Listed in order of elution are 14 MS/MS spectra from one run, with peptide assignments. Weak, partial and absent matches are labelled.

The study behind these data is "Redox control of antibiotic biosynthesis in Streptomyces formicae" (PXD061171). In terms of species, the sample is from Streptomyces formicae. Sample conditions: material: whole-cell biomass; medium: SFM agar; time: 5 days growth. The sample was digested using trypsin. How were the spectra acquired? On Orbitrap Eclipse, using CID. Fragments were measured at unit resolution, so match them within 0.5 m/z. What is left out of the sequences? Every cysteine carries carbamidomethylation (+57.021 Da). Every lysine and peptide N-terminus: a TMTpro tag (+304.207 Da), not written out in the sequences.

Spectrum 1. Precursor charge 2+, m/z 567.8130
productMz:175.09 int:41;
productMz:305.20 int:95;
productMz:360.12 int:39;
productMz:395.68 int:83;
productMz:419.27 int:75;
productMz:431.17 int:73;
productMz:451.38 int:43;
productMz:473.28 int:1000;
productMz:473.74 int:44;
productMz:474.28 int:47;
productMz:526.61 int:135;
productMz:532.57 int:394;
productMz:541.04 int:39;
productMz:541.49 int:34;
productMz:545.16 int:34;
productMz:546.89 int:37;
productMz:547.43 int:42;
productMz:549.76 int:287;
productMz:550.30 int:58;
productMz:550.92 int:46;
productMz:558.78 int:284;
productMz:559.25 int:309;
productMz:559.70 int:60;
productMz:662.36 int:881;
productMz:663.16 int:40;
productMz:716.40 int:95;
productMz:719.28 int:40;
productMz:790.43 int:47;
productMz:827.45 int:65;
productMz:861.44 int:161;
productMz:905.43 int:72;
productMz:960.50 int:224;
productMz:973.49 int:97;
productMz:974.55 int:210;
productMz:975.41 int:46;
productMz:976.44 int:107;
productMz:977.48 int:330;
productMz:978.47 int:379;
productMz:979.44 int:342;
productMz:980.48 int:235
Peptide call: NGADGAAVR
Reliability: 99%
Mods: only the fixed ones | Chemical formula: C40[13C]7H80N14[15N]2O16 | Precursor mass error: +0.1 ppm | Intensity explained: 44% | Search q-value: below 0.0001 | Protein's organism: Streptomyces formicae
Marked peaks: {"175.09": "y(1)", "419.27": "b(1)", "473.28": "y(5)", "547.43": "b(3)", "559.25": "prec-H2O²⁺", "662.36": "b(4)", "663.16": "b(4) isotope", "716.40": "y(8)", "719.28": "b(5)", "790.43": "b(6)", "861.44": "b(7)", "960.50": "b(8)"}

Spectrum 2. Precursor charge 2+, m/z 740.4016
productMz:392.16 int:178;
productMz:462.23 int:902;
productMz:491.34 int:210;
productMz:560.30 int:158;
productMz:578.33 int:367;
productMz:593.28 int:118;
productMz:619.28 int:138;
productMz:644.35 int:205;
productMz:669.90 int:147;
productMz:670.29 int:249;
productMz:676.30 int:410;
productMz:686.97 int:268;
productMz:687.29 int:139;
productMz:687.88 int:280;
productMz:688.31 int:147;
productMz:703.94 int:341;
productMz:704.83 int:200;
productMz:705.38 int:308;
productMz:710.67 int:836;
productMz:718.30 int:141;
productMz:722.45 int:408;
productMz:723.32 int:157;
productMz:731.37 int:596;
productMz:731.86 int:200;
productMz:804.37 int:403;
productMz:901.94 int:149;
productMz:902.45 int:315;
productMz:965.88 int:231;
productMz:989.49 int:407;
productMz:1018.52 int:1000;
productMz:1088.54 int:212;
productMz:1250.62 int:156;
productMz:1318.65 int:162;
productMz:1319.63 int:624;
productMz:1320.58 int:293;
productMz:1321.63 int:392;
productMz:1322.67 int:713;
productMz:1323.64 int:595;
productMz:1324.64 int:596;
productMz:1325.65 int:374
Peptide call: SVSPEVDTVSR
Reliability: 99%
Mods: only the fixed ones | Chemical formula: C56[13C]7H107N15[15N]2O23 | Precursor mass error: -1.0 ppm | Intensity explained: 38% | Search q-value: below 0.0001 | Protein's organism: Streptomyces formicae
Marked peaks: {"392.16": "b(1)", "462.23": "y(4)", "491.34": "b(2)", "560.30": "b(3)-H2O or y(5)-NH3", "578.33": "b(3)", "676.30": "y(6)", "731.37": "prec-H2O²⁺", "804.37": "b(5)", "902.45": "y(8)", "989.49": "y(9)", "1018.52": "b(7)", "1088.54": "y(10)"}

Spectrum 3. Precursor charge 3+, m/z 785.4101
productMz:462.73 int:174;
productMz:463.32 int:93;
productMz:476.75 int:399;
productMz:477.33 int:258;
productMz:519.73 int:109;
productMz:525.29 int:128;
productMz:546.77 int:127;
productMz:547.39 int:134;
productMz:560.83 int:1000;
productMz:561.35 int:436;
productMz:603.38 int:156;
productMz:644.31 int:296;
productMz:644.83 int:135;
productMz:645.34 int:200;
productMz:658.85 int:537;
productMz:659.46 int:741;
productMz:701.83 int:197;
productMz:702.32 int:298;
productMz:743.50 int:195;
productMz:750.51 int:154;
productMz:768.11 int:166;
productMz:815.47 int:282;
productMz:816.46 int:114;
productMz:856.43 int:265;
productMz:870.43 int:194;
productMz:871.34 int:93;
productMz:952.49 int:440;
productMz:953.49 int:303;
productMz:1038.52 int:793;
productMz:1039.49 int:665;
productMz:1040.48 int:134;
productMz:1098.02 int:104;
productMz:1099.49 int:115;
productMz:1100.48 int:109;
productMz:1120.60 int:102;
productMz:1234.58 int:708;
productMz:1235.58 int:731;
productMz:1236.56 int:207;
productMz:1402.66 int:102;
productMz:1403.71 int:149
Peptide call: VQAPDHPAPVPAPEPGGSGGGR
Reliability: 90%
Mods: only the fixed ones | Chemical formula: C96[13C]7H161N29[15N]2O32 | Precursor mass error: -0.6 ppm | Intensity explained: 62% | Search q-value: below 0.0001 | Protein's organism: Streptomyces formicae
Marked peaks: {"476.75": "b(6)²⁺", "519.73": "y(12)²⁺", "525.29": "b(7)²⁺", "547.39": "y(7)", "560.83": "b(8)²⁺", "603.38": "b(3)", "644.31": "y(8)", "658.85": "b(10)²⁺", "702.32": "y(16)²⁺", "815.47": "b(5)", "816.46": "b(5) isotope", "856.43": "b(14)²⁺", "870.43": "y(10)", "871.34": "y(10) isotope", "952.49": "b(6)", "953.49": "b(6) isotope", "1038.52": "y(12)", "1039.49": "y(12) isotope", "1120.60": "b(8)", "1234.58": "y(14)", "1402.66": "y(16)"}

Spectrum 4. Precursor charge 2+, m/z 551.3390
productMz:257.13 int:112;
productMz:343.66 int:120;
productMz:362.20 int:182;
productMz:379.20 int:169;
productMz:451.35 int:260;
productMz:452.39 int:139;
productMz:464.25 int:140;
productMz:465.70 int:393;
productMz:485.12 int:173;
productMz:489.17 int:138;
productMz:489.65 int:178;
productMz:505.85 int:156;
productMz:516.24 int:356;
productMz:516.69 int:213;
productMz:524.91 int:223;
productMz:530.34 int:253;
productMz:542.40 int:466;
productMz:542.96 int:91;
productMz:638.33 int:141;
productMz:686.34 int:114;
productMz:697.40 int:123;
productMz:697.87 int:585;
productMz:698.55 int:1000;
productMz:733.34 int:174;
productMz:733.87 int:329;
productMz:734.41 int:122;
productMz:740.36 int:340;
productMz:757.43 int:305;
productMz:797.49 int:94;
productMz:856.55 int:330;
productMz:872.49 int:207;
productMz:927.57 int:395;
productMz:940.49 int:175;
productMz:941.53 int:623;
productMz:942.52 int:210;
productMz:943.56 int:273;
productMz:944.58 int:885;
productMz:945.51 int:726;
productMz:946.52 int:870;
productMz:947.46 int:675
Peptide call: GPLGGAVAR
Reliability: 99%
Mods: only the fixed ones | Chemical formula: C42[13C]7H85N13[15N]2O13 | Precursor mass error: +0.7 ppm | Intensity explained: 19% | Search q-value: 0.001 | Protein's organism: Streptomyces formicae
Marked peaks: {"362.20": "b(1)", "530.34": "y(6)", "542.40": "prec-H2O²⁺", "686.34": "b(5)", "740.36": "y(8)", "757.43": "b(6)", "856.55": "b(7)", "927.57": "b(8)"}

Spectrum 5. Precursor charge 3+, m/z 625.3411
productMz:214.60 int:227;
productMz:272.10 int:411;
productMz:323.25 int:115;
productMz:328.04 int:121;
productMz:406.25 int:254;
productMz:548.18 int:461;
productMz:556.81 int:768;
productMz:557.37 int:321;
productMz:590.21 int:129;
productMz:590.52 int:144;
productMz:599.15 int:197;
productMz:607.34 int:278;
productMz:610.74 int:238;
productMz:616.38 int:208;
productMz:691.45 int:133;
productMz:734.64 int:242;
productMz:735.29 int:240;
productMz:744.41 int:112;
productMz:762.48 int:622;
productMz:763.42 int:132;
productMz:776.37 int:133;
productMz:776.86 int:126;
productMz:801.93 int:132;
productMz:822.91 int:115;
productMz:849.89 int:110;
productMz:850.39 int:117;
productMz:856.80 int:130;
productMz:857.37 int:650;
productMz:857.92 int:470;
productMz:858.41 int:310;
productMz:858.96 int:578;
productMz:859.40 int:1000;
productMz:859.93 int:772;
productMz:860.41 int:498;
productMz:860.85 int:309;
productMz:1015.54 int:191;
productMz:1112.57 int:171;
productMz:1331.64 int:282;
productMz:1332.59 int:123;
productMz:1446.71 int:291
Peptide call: TPTSAPPLFDDRPR
Reliability: 99%
Mods: only the fixed ones | Chemical formula: C77[13C]7H133N21[15N]2O25 | Precursor mass error: -0.2 ppm | Intensity explained: 44% | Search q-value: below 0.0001 | Protein's organism: Streptomyces formicae
Marked peaks: {"214.60": "y(3)²⁺", "272.10": "y(2)", "406.25": "b(1)", "556.81": "y(9)²⁺", "691.45": "b(4)", "735.29": "y(13)²⁺", "744.41": "b(5)-H2O", "762.48": "b(5)", "763.42": "b(5) isotope", "801.93": "b(12)²⁺", "850.39": "b(13)²⁺", "859.40": "b(6)", "1015.54": "y(8)", "1112.57": "y(9)", "1331.64": "b(10)", "1332.59": "b(10) isotope", "1446.71": "b(11)"}

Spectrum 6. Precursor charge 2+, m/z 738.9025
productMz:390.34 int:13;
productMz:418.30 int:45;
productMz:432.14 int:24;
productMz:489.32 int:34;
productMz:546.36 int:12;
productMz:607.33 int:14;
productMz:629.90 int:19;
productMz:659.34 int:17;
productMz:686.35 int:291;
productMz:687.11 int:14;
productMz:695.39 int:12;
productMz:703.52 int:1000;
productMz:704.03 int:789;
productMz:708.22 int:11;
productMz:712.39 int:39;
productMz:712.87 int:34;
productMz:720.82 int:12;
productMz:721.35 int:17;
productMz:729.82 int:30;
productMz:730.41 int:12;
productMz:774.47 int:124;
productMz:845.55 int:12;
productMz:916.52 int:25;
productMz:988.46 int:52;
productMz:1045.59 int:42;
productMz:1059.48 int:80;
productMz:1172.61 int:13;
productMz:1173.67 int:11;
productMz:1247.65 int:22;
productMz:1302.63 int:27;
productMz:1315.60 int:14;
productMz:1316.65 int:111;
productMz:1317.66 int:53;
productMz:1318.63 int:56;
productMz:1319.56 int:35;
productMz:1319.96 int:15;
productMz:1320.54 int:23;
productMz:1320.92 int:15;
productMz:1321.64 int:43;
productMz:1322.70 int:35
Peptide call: LAGLDAAEQER
Reliability: 99%
Mods: only the fixed ones | Chemical formula: C56[13C]7H106N16[15N]2O22 | Precursor mass error: -0.0 ppm | Intensity explained: 55% | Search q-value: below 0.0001 | Protein's organism: Streptomyces formicae
Marked peaks: {"390.34": "a(1)", "418.30": "b(1)", "432.14": "y(3)", "489.32": "b(2)", "546.36": "b(3)", "686.35": "y(6)-NH3", "703.52": "y(6)", "729.82": "prec-H2O²⁺", "774.47": "b(5)", "916.52": "b(7)", "988.46": "y(9)", "1045.59": "b(8)", "1059.48": "y(10)", "1302.63": "b(10)"}

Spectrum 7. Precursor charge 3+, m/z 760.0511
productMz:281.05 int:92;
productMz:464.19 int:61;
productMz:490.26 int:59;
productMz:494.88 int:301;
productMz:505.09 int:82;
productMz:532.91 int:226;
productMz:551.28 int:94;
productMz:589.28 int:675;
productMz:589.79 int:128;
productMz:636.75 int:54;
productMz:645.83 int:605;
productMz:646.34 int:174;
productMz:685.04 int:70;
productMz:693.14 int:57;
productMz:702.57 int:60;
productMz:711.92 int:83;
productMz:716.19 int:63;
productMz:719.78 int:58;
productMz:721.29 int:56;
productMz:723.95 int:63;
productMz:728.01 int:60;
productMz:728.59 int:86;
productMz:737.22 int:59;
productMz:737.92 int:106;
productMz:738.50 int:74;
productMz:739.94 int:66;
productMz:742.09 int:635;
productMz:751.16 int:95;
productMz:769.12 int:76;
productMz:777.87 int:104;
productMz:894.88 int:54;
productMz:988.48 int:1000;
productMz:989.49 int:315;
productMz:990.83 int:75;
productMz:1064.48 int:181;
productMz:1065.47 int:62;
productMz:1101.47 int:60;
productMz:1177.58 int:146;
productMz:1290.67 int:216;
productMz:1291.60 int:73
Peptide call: IDDETEGLLPSSQVEEGR
Reliability: 90%
Mods: only the fixed ones | Chemical formula: C89[13C]7H157N23[15N]2O38 | Precursor mass error: +0.8 ppm | Intensity explained: 67% | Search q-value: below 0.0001 | Protein's organism: Streptomyces formicae
Marked peaks: {"490.26": "y(4)", "494.88": "y(9)²⁺", "532.91": "b(7)²⁺", "551.28": "y(10)²⁺", "589.28": "y(5)", "589.79": "b(8)²⁺", "645.83": "b(9)²⁺", "737.92": "b(11)²⁺", "751.16": "y(14)²⁺", "894.88": "b(14)²⁺", "988.48": "y(9)", "989.49": "y(9) isotope", "1064.48": "b(7)", "1065.47": "b(7) isotope", "1101.47": "y(10)", "1177.58": "b(8)", "1290.67": "b(9)", "1291.60": "b(9) isotope"}

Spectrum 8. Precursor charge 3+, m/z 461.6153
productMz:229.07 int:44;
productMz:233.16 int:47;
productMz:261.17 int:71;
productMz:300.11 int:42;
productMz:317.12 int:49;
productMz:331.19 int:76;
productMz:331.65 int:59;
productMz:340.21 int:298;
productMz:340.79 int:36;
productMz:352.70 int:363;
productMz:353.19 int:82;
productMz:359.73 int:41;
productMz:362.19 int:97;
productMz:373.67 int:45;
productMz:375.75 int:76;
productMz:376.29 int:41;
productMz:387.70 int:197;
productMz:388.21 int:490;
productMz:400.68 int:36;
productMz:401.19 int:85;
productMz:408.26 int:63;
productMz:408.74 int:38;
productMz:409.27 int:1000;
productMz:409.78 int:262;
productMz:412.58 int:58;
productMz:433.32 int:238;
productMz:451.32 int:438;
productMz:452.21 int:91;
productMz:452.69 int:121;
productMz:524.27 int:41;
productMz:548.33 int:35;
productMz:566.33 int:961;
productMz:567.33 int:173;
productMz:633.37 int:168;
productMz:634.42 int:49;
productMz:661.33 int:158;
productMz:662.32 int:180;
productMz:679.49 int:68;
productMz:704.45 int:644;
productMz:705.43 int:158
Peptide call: AWAALDK
Reliability: 99%
Mods: only the fixed ones | Chemical formula: C52[13C]14H105N11[15N]4O16 | Precursor mass error: +1.9 ppm | Intensity explained: 71% | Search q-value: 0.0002 | Protein's organism: Streptomyces formicae
Marked peaks: {"340.21": "y(3)²⁺", "352.70": "b(4)²⁺", "375.75": "y(4)²⁺", "376.29": "b(1)", "409.27": "b(5)²⁺", "433.32": "y(1)-H2O", "451.32": "y(1)", "452.21": "y(1) isotope", "548.33": "y(2)-H2O", "566.33": "y(2)", "567.33": "y(2) isotope", "633.37": "b(3)", "634.42": "b(3) isotope", "661.33": "y(3)-H2O", "662.32": "y(3)-NH3", "679.49": "y(3)", "704.45": "b(4)", "705.43": "b(4) isotope"}

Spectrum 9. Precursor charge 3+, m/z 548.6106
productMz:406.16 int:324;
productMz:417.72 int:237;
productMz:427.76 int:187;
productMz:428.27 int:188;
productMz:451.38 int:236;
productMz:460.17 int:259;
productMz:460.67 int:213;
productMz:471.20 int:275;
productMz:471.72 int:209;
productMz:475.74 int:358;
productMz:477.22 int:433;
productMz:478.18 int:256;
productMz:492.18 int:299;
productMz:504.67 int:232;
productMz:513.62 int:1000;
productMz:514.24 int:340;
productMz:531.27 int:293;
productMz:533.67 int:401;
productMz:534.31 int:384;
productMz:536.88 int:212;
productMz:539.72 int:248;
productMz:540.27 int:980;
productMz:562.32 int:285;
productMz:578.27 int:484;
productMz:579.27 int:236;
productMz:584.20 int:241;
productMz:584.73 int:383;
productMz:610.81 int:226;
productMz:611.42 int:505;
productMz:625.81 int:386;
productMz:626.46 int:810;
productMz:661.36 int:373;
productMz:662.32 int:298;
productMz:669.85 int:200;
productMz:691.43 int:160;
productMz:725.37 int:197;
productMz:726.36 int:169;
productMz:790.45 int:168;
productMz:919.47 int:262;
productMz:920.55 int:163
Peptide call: WAVEEFTACAR
Reliability: 99%
Mods: only the fixed ones | Chemical formula: C67[13C]7H111N17[15N]2O21S | Precursor mass error: +0.1 ppm | Intensity explained: 38% | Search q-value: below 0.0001 | Protein's organism: Streptomyces formicae
Marked peaks: {"406.16": "y(3)", "427.76": "y(7)²⁺", "451.38": "b(5)-H2O²⁺", "460.17": "y(4)-NH3 or b(5)²⁺", "477.22": "y(4)", "492.18": "y(8)²⁺", "533.67": "b(6)²⁺", "562.32": "b(2)", "578.27": "y(5)", "579.27": "y(5) isotope", "584.73": "b(7)²⁺", "610.81": "b(8)-H2O²⁺", "661.36": "b(3)", "725.37": "y(6)", "790.45": "b(4)", "919.47": "b(5)", "920.55": "b(5) isotope"}

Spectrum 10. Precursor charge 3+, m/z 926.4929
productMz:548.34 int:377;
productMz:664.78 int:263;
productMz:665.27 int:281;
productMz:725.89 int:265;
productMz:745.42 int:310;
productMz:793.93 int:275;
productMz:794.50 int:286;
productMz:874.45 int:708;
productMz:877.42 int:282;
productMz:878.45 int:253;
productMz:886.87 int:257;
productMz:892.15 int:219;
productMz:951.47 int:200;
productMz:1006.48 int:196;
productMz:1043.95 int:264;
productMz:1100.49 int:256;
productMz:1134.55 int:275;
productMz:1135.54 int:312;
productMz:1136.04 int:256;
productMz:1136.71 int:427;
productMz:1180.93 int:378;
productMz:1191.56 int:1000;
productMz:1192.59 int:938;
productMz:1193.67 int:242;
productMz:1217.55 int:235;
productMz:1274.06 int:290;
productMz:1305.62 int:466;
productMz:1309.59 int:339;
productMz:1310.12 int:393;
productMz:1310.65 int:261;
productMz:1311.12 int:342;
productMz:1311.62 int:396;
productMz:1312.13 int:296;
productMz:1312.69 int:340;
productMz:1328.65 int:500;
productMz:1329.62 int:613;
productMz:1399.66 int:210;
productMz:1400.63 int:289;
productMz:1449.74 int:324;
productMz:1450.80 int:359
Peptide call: LAQQISSFAQAHGGAEGQIAYIGR
Reliability: 99%
Mods: only the fixed ones | Chemical formula: C116[13C]7H194N34[15N]2O37 | Precursor mass error: -0.4 ppm | Intensity explained: 50% | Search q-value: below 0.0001 | Protein's organism: Streptomyces formicae
Marked peaks: {"665.27": "y(13)²⁺", "745.42": "b(4)", "793.93": "b(12)²⁺", "877.42": "y(8)", "886.87": "b(15)²⁺", "951.47": "b(16)²⁺ or y(19)-H2O²⁺", "1006.48": "y(9)", "1043.95": "b(18)²⁺", "1100.49": "b(19)²⁺", "1134.55": "y(11)", "1135.54": "b(20)²⁺", "1180.93": "y(23)²⁺", "1191.56": "y(12)", "1192.59": "y(12) isotope", "1217.55": "b(21)²⁺", "1274.06": "b(22)²⁺", "1328.65": "y(13)", "1399.66": "y(14)", "1449.74": "b(11)", "1450.80": "b(11) isotope"}

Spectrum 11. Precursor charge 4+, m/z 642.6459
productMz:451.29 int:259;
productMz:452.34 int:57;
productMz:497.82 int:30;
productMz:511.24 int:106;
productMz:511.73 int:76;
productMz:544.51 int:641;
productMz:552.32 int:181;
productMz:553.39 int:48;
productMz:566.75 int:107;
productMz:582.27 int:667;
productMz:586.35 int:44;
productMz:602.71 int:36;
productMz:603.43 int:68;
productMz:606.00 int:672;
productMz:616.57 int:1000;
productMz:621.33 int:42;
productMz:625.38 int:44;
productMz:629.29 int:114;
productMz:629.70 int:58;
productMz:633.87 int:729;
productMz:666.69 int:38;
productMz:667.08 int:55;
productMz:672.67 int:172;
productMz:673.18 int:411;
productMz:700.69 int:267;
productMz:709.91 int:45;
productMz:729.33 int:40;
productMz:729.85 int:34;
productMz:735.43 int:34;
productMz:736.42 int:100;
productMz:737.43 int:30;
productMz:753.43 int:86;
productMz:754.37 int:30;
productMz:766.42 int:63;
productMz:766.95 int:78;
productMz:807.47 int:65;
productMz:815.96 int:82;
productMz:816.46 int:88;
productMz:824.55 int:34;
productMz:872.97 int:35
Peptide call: KAADPDLVIVLANSTK
Reliability: 99%
Mods: only the fixed ones | Chemical formula: C97[13C]21H202N22[15N]6O33 | Precursor mass error: +1.1 ppm | Intensity explained: 16% | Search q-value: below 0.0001 | Protein's organism: Streptomyces formicae
Marked peaks: {"451.29": "y(1)", "452.34": "y(1) isotope", "552.32": "y(2)", "553.39": "y(2) isotope", "621.33": "y(3)-H2O", "709.91": "b(8)²⁺", "735.43": "y(4)-H2O", "736.42": "y(4)-NH3", "753.43": "y(4)", "754.37": "y(4) isotope", "766.42": "b(9)²⁺", "816.46": "b(10)²⁺", "824.55": "y(5)"}

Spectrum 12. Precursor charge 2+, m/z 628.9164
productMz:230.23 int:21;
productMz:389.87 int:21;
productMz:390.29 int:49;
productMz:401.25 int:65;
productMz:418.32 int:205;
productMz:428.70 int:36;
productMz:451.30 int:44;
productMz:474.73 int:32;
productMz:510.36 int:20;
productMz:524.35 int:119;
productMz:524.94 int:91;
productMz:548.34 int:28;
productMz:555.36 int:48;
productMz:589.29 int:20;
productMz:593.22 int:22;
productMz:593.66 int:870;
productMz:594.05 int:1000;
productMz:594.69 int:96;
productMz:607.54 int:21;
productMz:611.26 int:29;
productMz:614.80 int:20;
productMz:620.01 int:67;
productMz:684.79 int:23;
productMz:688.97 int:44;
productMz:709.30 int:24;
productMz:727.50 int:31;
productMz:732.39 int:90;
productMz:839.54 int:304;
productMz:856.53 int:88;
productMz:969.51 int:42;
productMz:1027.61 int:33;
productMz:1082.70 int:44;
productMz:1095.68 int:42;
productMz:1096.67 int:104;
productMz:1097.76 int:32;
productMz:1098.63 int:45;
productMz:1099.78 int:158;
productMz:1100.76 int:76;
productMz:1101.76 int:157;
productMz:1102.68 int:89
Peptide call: LPVLELLR
Reliability: 99%
Mods: only the fixed ones | Chemical formula: C53[13C]7H106N12[15N]2O14 | Precursor mass error: -0.5 ppm | Intensity explained: 21% | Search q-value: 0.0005
Marked peaks: {"390.29": "a(1)", "401.25": "y(3)", "418.32": "b(1)", "620.01": "prec-H2O²⁺", "727.50": "b(4)", "839.54": "y(7)", "856.53": "b(5)", "969.51": "b(6)", "1082.70": "b(7)"}

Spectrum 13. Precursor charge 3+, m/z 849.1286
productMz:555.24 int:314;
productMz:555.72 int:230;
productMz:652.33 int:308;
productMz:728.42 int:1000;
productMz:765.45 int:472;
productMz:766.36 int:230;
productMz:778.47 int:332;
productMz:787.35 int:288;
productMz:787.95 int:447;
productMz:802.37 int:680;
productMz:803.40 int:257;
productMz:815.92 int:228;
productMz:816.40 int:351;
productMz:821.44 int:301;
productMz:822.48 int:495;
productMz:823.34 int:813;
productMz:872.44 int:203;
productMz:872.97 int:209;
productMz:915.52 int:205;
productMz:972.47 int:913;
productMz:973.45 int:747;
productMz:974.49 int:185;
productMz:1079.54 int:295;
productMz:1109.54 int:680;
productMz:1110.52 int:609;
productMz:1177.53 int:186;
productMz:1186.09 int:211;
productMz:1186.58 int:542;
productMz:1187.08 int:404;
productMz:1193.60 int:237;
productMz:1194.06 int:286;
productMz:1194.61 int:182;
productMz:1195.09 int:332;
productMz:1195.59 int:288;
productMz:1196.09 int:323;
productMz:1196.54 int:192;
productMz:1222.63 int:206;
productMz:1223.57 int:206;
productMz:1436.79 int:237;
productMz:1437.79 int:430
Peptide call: EAFIGPLGSFLHGIGQVEVDR
Reliability: 99%
Mods: only the fixed ones | Chemical formula: C110[13C]7H182N28[15N]2O33 | Precursor mass error: -0.8 ppm | Intensity explained: 47% | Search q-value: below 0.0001 | Protein's organism: Streptomyces formicae
Marked peaks: {"555.24": "y(10)²⁺", "652.33": "b(3)", "765.45": "b(4)", "766.36": "b(4) isotope", "778.47": "b(12)-H2O²⁺", "787.35": "b(12)²⁺", "802.37": "y(7)", "803.40": "y(7) isotope", "816.40": "b(13)²⁺", "822.48": "b(5)", "872.97": "b(14)²⁺", "915.52": "y(8)", "972.47": "y(9)", "1079.54": "b(18)²⁺", "1109.54": "y(10)", "1186.58": "b(20)²⁺", "1222.63": "y(11)", "1436.79": "b(11)"}

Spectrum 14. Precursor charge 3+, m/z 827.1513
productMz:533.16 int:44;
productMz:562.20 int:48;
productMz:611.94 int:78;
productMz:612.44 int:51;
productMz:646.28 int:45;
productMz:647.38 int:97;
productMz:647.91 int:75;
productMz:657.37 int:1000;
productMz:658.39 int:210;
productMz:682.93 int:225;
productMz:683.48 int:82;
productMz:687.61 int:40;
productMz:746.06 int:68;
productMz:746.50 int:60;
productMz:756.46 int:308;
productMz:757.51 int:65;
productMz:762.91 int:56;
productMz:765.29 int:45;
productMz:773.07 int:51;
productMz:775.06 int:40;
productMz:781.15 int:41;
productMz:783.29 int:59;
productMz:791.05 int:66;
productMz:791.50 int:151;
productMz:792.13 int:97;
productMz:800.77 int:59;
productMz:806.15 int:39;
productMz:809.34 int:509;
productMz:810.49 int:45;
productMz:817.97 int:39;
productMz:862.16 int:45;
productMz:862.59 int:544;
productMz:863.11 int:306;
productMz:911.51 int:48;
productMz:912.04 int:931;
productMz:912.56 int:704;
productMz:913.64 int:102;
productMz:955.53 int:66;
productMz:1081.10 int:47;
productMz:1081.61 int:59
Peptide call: ITLPLAPLVAACGAAVPQLSGR
Reliability: 60%
Marked peaks: {"647.38": "b(10)²⁺", "657.37": "y(6)", "658.39": "y(6) isotope", "682.93": "b(11)²⁺", "756.46": "y(7)", "757.51": "y(7) isotope", "791.50": "b(13)²⁺", "862.59": "b(15)²⁺", "912.04": "b(16)²⁺", "955.53": "y(10)"}